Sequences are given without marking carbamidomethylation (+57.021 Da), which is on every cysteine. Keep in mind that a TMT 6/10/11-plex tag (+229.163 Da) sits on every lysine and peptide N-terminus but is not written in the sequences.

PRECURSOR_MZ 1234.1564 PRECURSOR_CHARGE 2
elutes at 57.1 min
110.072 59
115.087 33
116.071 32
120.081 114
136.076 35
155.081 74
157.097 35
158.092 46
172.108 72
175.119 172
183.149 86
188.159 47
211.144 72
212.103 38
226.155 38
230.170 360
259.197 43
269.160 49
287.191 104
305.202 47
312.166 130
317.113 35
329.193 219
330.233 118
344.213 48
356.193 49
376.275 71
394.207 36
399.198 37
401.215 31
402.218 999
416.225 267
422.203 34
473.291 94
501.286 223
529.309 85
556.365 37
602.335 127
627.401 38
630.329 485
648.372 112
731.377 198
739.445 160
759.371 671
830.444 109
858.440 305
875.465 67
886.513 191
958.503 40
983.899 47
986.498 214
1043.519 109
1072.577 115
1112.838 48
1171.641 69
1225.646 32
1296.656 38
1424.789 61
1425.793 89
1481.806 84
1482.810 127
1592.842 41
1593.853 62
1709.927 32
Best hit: GDVEEVQGPGVVGEFPIISPGR
Conf.: high, 99%
Lower-ranked matches: nothing close
Formula: C107[13C]4H176N27[15N]O35
Error: +1.0 ppm
Intensity explained: 84%
Cleavages seen: 16 of 21
Precursor neutral mass: 2466.298 Da
Order not fixed by the main ion series: P9-V11, G13-E14, P16-I17, P20-G21
Marked peaks: 120.081 is F immonium, 155.081 is GP internal, 157.097 is GV internal, 158.092 is y1-17, 175.119 is y1, 183.149 is PI-28 internal, 211.144 is PI internal, 212.103 is GPG internal, 230.170 is tag ion, 259.197 is a1, 287.191 is b1, 312.166 is y3-17, 329.193 is y3, 399.198 is y4-17, 402.218 is b2, 416.225 is y4, 473.291 is a3, 501.286 is b3, 529.309 is y5, 602.335 is a4, 630.329 is b4, 731.377 is a5, 739.445 is y7, 759.371 is b5, 830.444 is a6, 858.440 is b6, 886.513 is y8, 958.503 is a7, 986.498 is b7, 1043.519 is b8, 1072.577 is y10, 1171.641 is y11, 1225.646 is prec-17^2, 1296.656 is b11, 1424.789 is y14, 1425.793 is y14+i, 1481.806 is y15, 1482.810 is y15+i, 1592.842 is y16-17, 1593.853 is y16-17+i

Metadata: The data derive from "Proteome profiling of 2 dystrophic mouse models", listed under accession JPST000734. The specimen is from Mus musculus. The sample: strain: C57BL/6 background; material: tibialis anterior muscle; health: mixed: healthy and Duchenne muscular dystrophy models; time: 16 weeks of age; multiplexed genotypes: wild type, mdx, mdx52 (3 mice each); fraction: IEF fraction 13. Proteolysis: trypsin. Data were collected with HCD fragmentation on Q Exactive.